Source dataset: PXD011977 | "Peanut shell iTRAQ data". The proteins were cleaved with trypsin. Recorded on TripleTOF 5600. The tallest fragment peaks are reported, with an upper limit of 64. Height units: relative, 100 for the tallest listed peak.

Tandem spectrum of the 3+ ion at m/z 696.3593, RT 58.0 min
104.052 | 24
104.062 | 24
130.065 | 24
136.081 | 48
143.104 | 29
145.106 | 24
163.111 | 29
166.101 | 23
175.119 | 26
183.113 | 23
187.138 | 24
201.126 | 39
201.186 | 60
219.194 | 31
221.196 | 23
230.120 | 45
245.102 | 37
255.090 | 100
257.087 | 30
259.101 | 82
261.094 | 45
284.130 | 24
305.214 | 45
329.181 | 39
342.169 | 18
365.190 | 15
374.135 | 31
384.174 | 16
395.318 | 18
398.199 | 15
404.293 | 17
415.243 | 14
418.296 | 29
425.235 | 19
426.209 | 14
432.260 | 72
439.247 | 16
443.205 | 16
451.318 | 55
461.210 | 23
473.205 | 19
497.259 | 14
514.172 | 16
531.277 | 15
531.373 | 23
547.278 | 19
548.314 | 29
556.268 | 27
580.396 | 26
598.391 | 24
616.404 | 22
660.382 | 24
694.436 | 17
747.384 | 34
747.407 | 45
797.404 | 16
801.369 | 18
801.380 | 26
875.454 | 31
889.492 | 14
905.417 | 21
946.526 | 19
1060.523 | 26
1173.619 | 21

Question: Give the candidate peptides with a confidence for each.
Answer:
1. [Acetyl]-AMEVTQVLLNAQSIDGTVR [secure]

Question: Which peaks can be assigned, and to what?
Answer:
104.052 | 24 immonium M
104.062 | 24 ?
130.065 | 24 ?
136.081 | 48 ?
143.104 | 29 ?
145.106 | 24 ?
163.111 | 29 ?
166.101 | 23 ?
175.119 | 26 y1
183.113 | 23 ?
187.138 | 24 ?
201.126 | 39 ?
201.186 | 60 ?
219.194 | 31 ?
221.196 | 23 ?
230.120 | 45 ?
245.102 | 37 ?
255.090 | 100 ?
257.087 | 30 ?
259.101 | 82 ?
261.094 | 45 ?
284.130 | 24 ?
305.214 | 45 ?
329.181 | 39 ?
342.169 | 18 ?
365.190 | 15 ?
374.135 | 31 b3
384.174 | 16 ?
395.318 | 18 ?
398.199 | 15 ?
404.293 | 17 ?
415.243 | 14 ?
418.296 | 29 ?
425.235 | 19 ?
426.209 | 14 ?
432.260 | 72 y4
439.247 | 16 ?
443.205 | 16 ?
451.318 | 55 ?
461.210 | 23 ?
473.205 | 19 b4
497.259 | 14 ?
514.172 | 16 ?
531.277 | 15 ?
531.373 | 23 ?
547.278 | 19 y5
548.314 | 29 ?
556.268 | 27 ?
580.396 | 26 ?
598.391 | 24 ?
616.404 | 22 ?
660.382 | 24 ?
694.436 | 17 ?
747.384 | 34 ?
747.407 | 45 y7
797.404 | 16 ?
801.369 | 18 ?
801.380 | 26 b7
875.454 | 31 y8
889.492 | 14 ?
905.417 | 21 ?
946.526 | 19 ?
1060.523 | 26 y10
1173.619 | 21 y11